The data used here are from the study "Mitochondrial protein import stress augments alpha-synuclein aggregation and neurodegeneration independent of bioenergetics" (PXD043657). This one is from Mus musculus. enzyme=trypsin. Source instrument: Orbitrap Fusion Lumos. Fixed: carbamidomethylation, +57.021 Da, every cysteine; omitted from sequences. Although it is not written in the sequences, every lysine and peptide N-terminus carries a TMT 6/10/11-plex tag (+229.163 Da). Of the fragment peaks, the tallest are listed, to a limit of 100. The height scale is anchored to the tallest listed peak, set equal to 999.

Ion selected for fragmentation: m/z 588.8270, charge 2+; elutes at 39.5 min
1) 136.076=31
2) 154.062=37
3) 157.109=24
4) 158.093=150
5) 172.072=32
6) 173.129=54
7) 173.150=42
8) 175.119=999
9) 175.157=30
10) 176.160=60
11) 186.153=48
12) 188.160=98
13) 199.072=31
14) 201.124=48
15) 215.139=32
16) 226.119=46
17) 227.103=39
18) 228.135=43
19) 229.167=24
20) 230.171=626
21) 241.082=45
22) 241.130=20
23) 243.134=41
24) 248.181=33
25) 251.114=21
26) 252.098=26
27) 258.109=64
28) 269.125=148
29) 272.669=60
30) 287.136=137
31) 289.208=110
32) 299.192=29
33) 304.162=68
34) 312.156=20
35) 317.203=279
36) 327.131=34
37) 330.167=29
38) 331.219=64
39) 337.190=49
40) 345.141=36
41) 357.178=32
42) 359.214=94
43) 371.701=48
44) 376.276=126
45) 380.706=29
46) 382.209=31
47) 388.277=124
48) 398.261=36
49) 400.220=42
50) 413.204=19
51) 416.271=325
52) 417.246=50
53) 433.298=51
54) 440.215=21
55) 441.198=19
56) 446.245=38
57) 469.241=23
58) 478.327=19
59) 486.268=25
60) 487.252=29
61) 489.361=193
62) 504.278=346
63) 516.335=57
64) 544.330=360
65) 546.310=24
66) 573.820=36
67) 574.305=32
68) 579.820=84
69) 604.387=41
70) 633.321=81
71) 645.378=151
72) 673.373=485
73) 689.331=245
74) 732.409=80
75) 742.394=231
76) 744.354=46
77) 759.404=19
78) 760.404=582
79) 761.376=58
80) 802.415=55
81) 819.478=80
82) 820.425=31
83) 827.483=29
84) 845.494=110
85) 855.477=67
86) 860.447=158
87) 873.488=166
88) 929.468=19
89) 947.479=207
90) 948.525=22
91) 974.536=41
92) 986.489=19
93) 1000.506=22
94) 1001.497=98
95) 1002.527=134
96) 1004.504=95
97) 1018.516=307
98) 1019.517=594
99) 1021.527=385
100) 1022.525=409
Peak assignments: 175.12 y(1) +R; 304.16 y(2) +E; 417.25 y(3) +L; 504.28 y(4) +S; 633.32 y(5) +E; 761.38 y(6) +Q; 860.45 y(7) +V; 317.20 b(1) +S; 416.27 b(2) +V; 544.33 b(3) +Q; 673.37 b(4) +E; 760.40 b(5) +S; 873.49 b(6) +L; 1002.53 b(7) +E; 157.11 y(1)-H2O; 158.09 y(1)-NH3; 287.14 y(2)-NH3; 400.22 y(3)-NH3; 486.27 y(4)-H2O; 487.25 y(4)-NH3; 744.35 y(6)-NH3; 398.26 b(2)-H2O; 742.39 b(5)-H2O; 855.48 b(6)-H2O; 289.21 a(1); 388.28 a(2); 516.34 a(3); 645.38 a(4); 732.41 a(5); 845.49 a(6); 974.54 a(7); 579.82 precursor-H2O(2+); 173.13 internal SL-CO; 201.12 internal SL; 215.14 internal LE-CO; 228.14 internal VQ; 243.13 internal LE; 258.11 internal QE; 312.16 internal ESL-H2O; 327.13 internal QES-H2O; 330.17 internal ESL; 345.14 internal QES; 357.18 internal VQE; 230.17 cleaved tag
Best hit: SVQESLER (99%)
Chemical formula: C46[13C]4H86N13[15N]O18
Calculated mass: 1175.6349 Da
Precursor mass error: +3.9 ppm
Explained intensity: 60%
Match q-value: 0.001
Taxon: Mus musculus
Neutral mass: 1175.639 Da
Cleavage: one end was not made by the enzyme
Residues whose order the peaks leave open: none